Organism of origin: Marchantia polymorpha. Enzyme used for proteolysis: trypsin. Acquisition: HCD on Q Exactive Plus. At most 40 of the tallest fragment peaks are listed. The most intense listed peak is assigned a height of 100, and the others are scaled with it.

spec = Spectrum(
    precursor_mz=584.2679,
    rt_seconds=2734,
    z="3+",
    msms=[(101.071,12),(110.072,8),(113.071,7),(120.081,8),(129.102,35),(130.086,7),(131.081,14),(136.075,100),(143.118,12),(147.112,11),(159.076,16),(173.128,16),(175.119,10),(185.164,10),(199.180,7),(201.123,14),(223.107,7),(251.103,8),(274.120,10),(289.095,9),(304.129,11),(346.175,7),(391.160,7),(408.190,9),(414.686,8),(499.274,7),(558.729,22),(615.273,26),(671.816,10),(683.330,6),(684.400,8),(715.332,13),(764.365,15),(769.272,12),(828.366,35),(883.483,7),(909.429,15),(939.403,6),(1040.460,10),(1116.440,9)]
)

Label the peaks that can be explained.
136.075 [imm(Y)], 129.102 [y1-H2O+], 828.366 [y8+], 615.273 [y11++], 558.729 [y10++], 159.076 [b2+], 173.128 [SI-CO internal], 764.365 [y8-CH4SO+], 131.081 [a2+], 201.123 [SI internal], 715.332 [y13++], 101.071 [imm(Q)], 147.112 [y1+], 304.129 [b3-H2O+], 671.816 [y12++], 274.120 [IC(+57.02) internal], 289.095 [C(+57.02)Q internal], 408.190 [y4+], 414.686 [y8++], 251.103 [YS internal], 110.072 [imm(H)], 391.160 [b4-H2O+], 130.086 [y1-NH3+], 223.107 [YS-CO internal], 939.403 [y9-NH3+], 683.330 [y13-CH4SO++]

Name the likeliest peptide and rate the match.
GTYSIIC(+57.02)QPHAN(+0.98)GGM(+15.99)K (confidence 0.90)

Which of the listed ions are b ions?
b2.

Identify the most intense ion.
m/z 136.075: imm(Y), the immonium ion of tyrosine.

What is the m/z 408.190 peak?
The peak at m/z 408.190 comes from y4+, that is, the last 4 residues (GGMK), charge 1+.

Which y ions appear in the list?
y1, y4, y8, y10, y11, y12 and y13.